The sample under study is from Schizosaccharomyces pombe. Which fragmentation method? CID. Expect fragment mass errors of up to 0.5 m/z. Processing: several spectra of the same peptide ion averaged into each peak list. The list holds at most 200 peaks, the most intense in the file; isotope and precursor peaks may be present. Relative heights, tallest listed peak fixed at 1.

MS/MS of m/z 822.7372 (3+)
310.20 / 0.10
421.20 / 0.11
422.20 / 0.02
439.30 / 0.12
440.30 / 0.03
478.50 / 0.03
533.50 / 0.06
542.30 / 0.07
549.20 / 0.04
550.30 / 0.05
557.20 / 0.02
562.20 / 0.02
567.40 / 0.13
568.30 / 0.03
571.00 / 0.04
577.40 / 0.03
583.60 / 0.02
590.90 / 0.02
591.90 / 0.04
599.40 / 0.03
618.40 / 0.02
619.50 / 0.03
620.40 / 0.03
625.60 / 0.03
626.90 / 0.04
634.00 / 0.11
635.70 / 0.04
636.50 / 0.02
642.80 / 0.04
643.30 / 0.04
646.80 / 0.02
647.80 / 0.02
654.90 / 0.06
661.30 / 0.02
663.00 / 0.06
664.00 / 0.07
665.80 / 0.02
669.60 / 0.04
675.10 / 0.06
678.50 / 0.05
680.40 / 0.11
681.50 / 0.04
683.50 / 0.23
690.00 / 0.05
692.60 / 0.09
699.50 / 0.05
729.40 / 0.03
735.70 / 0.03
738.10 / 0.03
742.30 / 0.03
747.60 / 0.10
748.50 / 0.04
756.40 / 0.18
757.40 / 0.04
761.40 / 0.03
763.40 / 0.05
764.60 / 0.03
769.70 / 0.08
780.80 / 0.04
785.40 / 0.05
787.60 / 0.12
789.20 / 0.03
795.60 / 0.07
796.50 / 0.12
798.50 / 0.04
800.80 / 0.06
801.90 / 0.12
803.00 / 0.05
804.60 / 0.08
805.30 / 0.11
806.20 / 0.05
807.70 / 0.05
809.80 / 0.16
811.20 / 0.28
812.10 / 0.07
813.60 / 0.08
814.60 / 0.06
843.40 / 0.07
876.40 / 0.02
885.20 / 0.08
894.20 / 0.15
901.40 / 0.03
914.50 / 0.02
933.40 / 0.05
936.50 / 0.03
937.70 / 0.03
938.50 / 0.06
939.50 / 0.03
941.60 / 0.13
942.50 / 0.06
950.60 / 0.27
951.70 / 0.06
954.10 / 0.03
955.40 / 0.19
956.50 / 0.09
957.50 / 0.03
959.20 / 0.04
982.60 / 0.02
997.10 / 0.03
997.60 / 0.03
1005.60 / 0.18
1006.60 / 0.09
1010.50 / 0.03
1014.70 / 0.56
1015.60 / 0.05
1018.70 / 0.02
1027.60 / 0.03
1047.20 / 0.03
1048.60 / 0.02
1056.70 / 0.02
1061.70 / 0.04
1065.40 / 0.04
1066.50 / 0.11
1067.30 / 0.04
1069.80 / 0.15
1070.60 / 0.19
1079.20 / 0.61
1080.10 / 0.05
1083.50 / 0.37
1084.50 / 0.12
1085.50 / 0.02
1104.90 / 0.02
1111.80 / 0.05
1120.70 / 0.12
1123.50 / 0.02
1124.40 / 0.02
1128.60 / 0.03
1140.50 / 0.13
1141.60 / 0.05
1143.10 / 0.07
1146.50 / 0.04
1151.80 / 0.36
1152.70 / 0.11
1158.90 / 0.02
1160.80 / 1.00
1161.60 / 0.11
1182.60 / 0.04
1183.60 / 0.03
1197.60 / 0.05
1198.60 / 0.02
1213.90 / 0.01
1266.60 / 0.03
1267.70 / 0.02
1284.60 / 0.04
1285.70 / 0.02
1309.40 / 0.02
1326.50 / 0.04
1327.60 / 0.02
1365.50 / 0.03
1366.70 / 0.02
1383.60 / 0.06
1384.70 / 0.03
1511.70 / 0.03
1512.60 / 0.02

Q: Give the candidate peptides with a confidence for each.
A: ILGEEHYNLAGSVQQM(+15.99)LQEYK, 99%

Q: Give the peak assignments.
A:
b20^2	1160.80
b19^2	1079.20
b18^2	1014.70
y8	1083.50
b20-H2O^2	1151.80
b17^2	950.60
b13-H2O^2	683.50
y7	955.40
b18-H2O^2	1005.60
b16^2	894.20
b17-H2O^2	941.60
y4	567.40
b10	1140.50
y19^2	1120.70
y3	439.30
y8 M+1	1084.50
y5	680.40
y3-H2O	421.20
y8-NH3	1066.50
b12-H2O^2	634.00
y2	310.20
b13^2	692.60
b16-H2O^2	885.20
b11	1197.60
b10 M+1	1141.60
b12	1284.60
y5 M+1	681.50
y9	1182.60
y8-NH3 M+1	1067.30
b14	1511.70
y4 M+1	568.30
y3 M+1	440.30
y9 M+1	1183.60
b11 M+1	1198.60
b12 M+1	1285.70
b14 M+1	1512.60
y3-H2O M+1	422.20

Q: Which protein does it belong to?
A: ATP synthase subunit beta, mitochondrial (atp2, P22068), residues 408 to 428.